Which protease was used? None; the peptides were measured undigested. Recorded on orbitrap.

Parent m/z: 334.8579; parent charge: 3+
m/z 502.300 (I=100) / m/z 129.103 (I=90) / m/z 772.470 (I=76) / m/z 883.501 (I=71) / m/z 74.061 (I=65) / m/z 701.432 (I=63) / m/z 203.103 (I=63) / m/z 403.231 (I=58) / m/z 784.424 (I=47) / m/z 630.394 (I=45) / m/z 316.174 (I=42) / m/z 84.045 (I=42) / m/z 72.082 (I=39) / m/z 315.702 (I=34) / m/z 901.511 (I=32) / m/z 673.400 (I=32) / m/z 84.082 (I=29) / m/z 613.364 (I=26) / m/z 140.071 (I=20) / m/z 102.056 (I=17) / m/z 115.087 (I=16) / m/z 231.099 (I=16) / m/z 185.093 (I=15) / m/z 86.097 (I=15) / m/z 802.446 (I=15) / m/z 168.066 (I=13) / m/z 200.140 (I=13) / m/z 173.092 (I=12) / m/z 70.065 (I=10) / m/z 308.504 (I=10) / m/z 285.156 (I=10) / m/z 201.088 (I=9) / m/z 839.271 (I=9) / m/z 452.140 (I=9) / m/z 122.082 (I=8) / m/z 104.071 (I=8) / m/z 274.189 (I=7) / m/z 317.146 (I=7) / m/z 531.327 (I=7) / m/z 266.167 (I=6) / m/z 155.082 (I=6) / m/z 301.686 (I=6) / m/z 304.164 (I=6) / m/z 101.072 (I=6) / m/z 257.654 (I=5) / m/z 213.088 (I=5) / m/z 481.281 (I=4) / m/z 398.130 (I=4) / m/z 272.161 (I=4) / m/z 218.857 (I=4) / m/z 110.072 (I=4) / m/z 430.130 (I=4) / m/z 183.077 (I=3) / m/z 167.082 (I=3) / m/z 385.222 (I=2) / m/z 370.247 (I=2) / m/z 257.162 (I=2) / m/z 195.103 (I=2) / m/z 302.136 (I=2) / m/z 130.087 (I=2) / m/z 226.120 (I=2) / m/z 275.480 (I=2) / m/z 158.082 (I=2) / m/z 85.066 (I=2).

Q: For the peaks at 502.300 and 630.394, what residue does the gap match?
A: Observed 128.094, residue mass 128.095, matched to lysine (K).

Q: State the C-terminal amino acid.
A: Valine, symbol V.

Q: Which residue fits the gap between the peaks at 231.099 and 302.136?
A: They sit 71.037 apart, and that matches alanine (A) (residue mass 71.037).

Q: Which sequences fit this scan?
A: TEAAKVERV (prob. 0.99)

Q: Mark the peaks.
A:
* 502.300 = y4
* 772.470 = y7
* 883.501 = y8-18
* 74.061 = a1
* 701.432 = y6
* 203.103 = a2
* 403.231 = y3
* 630.394 = y5
* 84.045 = immonium E-18
* 72.082 = immonium V
* 315.702 = y5^2+
* 901.511 = y8
* 84.082 = immonium K-17
* 613.364 = y5-17
* 102.056 = immonium E
* 231.099 = b2
* 200.140 = internal AK
* 173.092 = internal EA-28
* 201.088 = internal EA
* 274.189 = y2
* 213.088 = b2-18
* 183.077 = internal EA-18
* 385.222 = y3-18
* 370.247 = internal AAKV
* 257.162 = y2-17
* 302.136 = b3

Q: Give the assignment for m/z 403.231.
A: You are looking at y3 at m/z 403.231, which corresponds to the last 3 residues (ERV), charge 1+.